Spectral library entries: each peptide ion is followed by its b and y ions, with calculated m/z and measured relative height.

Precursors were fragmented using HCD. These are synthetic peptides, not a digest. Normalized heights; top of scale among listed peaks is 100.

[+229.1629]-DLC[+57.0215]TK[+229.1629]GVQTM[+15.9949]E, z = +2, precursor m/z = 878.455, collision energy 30
295.10 | 9% = y2; 345.20 | 43% = b1; 396.14 | 8% = y3;
458.28 | 15% = b2; 538.81 | 18% = b5^2; 567.32 | 22% = b6^2;
616.86 | 38% = b7^2; 618.31 | 15% = b3; 680.89 | 100% = b8^2;
719.36 | 8% = b4; 731.41 | 50% = b9^2; 804.93 | 22% = b10^2;
1076.62 | 12% = b5

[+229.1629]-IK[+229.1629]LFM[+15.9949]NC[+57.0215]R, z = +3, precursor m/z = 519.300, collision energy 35
175.12 | 44% = y1; 335.15 | 7% = y2; 343.25 | 27% = b1;
350.76 | 49% = b2^2; 407.30 | 60% = b3^2; 449.19 | 12% = y3;
480.84 | 100% = b4^2; 554.35 | 19% = b5^2; 596.23 | 3% = y4;
607.32 | 11% = y7^2; 611.38 | 13% = b6^2; 691.39 | 8% = b7^2;
743.30 | 3% = y5; 856.38 | 1% = y6

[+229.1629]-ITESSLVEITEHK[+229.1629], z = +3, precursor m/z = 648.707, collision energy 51
257.17 | 25% = y2^2; 343.25 | 49% = b1; 376.28 | 83% = y1;
444.30 | 31% = b2; 513.33 | 34% = y2; 573.34 | 55% = b3;
642.38 | 31% = y3; 660.38 | 61% = b4; 743.42 | 8% = y4;
747.41 | 100% = b5; 860.49 | 31% = b6; 959.56 | 6% = b7;
1088.60 | 3% = b8

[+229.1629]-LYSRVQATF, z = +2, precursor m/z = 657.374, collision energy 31
166.09 | 22% = y1; 267.13 | 32% = y2; 343.25 | 42% = b1;
375.23 | 21% = b4^2; 424.76 | 12% = b5^2; 488.79 | 42% = b6^2;
506.32 | 23% = b2; 524.31 | 32% = b7^2; 574.83 | 77% = b8^2;
593.35 | 10% = b3; 808.43 | 23% = y7; 848.52 | 6% = b5;
971.49 | 100% = y8; 976.58 | 8% = b6; 1047.61 | 10% = b7

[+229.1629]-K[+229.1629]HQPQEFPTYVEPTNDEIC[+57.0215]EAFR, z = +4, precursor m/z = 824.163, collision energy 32
175.12 | 13% = y1; 322.19 | 12% = y2; 393.22 | 10% = y3;
402.90 | 9% = b6^3; 426.78 | 8% = b3^2; 451.93 | 15% = b7^3;
484.28 | 4% = b8^3; 517.96 | 7% = b9^3; 522.27 | 7% = y4;
539.33 | 6% = b5^2; 587.43 | 5% = b1; 603.85 | 45% = b6^2;
676.30 | 46% = y11^2; 677.39 | 100% = b7^2; 682.30 | 43% = y5;
724.49 | 4% = b2; 725.91 | 7% = b8^2; 776.44 | 66% = b9^2;
795.38 | 26% = y6; 852.55 | 16% = b3; 857.97 | 67% = b10^2;
907.50 | 30% = b11^2; 924.42 | 21% = y7; 972.03 | 72% = b12^2;
1039.45 | 13% = y8; 1153.49 | 22% = y9; 1254.54 | 13% = y10;
1351.59 | 50% = y11; 1480.64 | 6% = y12

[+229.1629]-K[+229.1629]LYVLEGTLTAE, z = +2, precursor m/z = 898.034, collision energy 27
148.06 | 3% = y1; 219.10 | 6% = y2; 320.15 | 4% = y3;
433.23 | 4% = y4; 602.89 | 22% = b6^2; 631.40 | 16% = b7^2;
681.92 | 66% = b8^2; 738.47 | 77% = b9^2; 788.99 | 100% = b10^2;
824.51 | 33% = b11^2; 962.64 | 14% = b4; 1075.73 | 12% = b5;
1204.77 | 16% = b6; 1261.79 | 6% = b7; 1362.84 | 15% = b8;
1475.92 | 12% = b9

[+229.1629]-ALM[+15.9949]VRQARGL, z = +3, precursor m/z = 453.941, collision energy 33
132.10 | 22% = y1; 189.12 | 26% = y2; 301.21 | 17% = b1;
345.22 | 4% = y3; 400.25 | 26% = y7^2; 408.75 | 13% = b5^2;
414.29 | 100% = b2; 472.78 | 13% = b6^2; 508.30 | 13% = b7^2;
530.31 | 4% = y9^2; 544.32 | 83% = y5; 561.33 | 52% = b3;
660.40 | 9% = b4

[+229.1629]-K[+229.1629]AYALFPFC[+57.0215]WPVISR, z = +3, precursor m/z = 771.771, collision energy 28
175.12 | 2% = y1; 262.15 | 2% = y2; 329.74 | 2% = b2^2;
375.24 | 1% = y3; 411.27 | 7% = b3^2; 446.79 | 15% = b4^2;
459.24 | 1% = y7^2; 503.33 | 39% = b5^2; 571.36 | 11% = y5;
576.86 | 100% = b6^2; 581.30 | 27% = y9^2; 587.43 | 1% = b1;
625.39 | 3% = b7^2; 654.83 | 10% = y10^2; 698.92 | 9% = b8^2;
757.44 | 10% = y6; 778.94 | 10% = b9^2; 821.53 | 1% = b3;
871.98 | 4% = b10^2; 892.57 | 3% = b4; 917.47 | 6% = y7;
970.04 | 1% = b12^2; 1005.65 | 7% = b5; 1064.53 | 3% = y8;
1152.72 | 9% = b6; 1161.59 | 25% = y9; 1308.66 | 3% = y10

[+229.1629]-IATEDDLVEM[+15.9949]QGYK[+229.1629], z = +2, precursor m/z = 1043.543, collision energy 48
343.25 | 100% = b1; 376.28 | 48% = y1; 414.29 | 55% = b2;
515.34 | 24% = b3; 539.34 | 13% = y2; 596.36 | 17% = y3;
644.38 | 13% = b4; 724.42 | 4% = y4; 759.41 | 28% = b5;
874.44 | 92% = b6; 987.52 | 21% = b7; 1086.59 | 7% = b8

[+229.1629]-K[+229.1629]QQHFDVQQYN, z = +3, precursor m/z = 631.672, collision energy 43
133.06 | 4% = y1; 294.22 | 2% = b1^2; 296.12 | 1% = y2;
358.25 | 5% = b2^2; 422.28 | 29% = b3^2; 490.81 | 44% = b4^2;
564.34 | 9% = b5^2; 587.43 | 5% = b1; 621.85 | 100% = b6^2;
671.39 | 9% = b7^2; 715.49 | 3% = b2; 735.42 | 5% = b8^2;
843.55 | 4% = b3; 1242.70 | 1% = b6